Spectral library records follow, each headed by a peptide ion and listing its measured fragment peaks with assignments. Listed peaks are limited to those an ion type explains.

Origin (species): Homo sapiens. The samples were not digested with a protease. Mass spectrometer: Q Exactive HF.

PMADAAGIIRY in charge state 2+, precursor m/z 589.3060
86.097 525 L/I immonium
104.053 151 M immonium
136.075 262 Y immonium
201.105 999 a2
229.100 550 b2
242.148 89 internal-AGI
300.135 124 b3
415.163 136 b4
621.371 140 y5
692.408 144 y6
763.445 440 y7
878.468 331 y8
949.506 550 y9
1080.541 351 y10
ID confidence: 0.99

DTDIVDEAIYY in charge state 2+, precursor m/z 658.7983
136.075 999 Y immonium
182.081 182 y1
189.087 54 a2
199.071 62 b2-H2O
201.124 40 internal-DI-CO
217.080 46 b2
229.117 35 internal-DI
245.076 42 internal-DE
314.098 69 b3-H2O
316.111 139 internal-DEA
328.187 42 internal-DIV
332.107 167 b3
345.144 94 y2
445.190 67 b4
544.258 35 b5
ID confidence: 0.99

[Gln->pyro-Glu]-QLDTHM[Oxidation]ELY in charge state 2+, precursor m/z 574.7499
84.045 134 a1
86.097 999 L/I immonium
101.071 80 Q immonium
102.055 113 E immonium
110.071 193 H immonium
136.075 905 Y immonium
182.081 309 y1
197.128 125 a2
225.123 106 b2
578.256 93 b5
725.287 73 b6
854.341 130 b7
ID confidence: 0.99

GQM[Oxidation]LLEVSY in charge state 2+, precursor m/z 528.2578
84.045 78 E-H2O immonium
86.097 429 L/I immonium
101.071 69 Q immonium
102.055 77 E immonium
136.076 646 Y immonium
182.081 999 y1
186.087 132 b2
187.108 76 internal-VS
233.132 67 internal-M[Oxidation]L-CO
261.126 97 internal-M[Oxidation]L
269.112 550 y2
333.123 161 b3
374.210 107 internal-M[Oxidation]LL
446.208 58 b4
ID confidence: 0.99